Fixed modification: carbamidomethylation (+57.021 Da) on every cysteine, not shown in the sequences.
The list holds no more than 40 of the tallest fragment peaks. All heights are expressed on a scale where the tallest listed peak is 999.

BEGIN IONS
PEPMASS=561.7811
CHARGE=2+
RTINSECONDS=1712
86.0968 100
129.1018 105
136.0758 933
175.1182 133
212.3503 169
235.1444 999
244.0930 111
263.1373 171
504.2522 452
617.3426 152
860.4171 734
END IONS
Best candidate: YVDQLSGGQR
Match probability: 90%
Calculated monoisotopic mass: 1121.5465 Da | Explained intensity: 90% | Backbone bonds with an ion: 3 of 9 | Measured neutral mass: 1121.548 Da
What each peak is: a2 = 235.1444 | immonium Y = 136.0758 | y8 = 860.4171 | y5 = 504.2522 | b2 = 263.1373 | y1 = 175.1182 | internal-DQ = 244.0930 | immonium L/I = 86.0968

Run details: Taxon: Microbacterium sp. Experimental condition: strain: Viu2A. The sample was digested using trypsin. Data were collected on Q Exactive HF.